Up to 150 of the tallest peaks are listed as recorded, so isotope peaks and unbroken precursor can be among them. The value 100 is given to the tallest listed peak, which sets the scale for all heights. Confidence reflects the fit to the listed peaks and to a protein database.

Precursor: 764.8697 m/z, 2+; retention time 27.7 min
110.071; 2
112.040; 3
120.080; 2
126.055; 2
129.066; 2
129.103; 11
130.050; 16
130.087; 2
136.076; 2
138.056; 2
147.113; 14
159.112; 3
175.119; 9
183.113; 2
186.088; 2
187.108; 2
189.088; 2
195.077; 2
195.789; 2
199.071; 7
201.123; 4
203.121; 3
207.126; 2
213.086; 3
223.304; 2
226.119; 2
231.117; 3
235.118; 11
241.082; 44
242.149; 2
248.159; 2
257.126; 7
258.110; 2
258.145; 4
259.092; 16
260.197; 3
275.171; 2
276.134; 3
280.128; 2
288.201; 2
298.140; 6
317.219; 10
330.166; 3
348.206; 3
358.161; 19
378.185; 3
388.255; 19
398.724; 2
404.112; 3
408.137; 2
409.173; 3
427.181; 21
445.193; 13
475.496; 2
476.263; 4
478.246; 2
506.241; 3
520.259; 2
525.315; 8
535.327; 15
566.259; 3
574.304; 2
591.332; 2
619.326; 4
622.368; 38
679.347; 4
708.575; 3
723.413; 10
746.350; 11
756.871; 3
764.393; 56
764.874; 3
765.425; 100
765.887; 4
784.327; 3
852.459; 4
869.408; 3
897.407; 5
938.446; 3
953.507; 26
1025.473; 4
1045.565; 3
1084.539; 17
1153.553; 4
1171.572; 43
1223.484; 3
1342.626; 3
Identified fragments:
147.113: y1
275.171: y2
388.255: y3
525.315: y4
622.368: y5
723.413: y6
852.459: y7
953.507: y8
1084.539: y9
1171.572: y10
130.050: b1
259.092: b2
358.161: b3
445.193: b4
129.103: y1-H2O
130.087: y1-NH3
258.145: y2-NH3
1153.553: y10-H2O
241.082: b2-H2O
427.181: b4-H2O
330.166: a3
764.874: precursor 2+
159.112: VS-CO internal
187.108: VS internal
207.126: PH-CO internal
235.118: PH internal
242.149: LQ internal
476.263: PHLQ internal
110.071: imm. H
Top hit: (ac)-SEVSMTETPHLQK
Reliability: 99%
Other contenders: -
Share of listed intensity explained: 51%
Cleavages seen: 12 of 12
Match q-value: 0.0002
Protein: Prefoldin subunit 5 (411936, A0A7M7R7G8)
Position in protein: 2-14
Taxon: Apis mellifera

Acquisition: Sample organism: Apis mellifera. Proteins were digested with trypsin. Acquisition instrument: Q Exactive.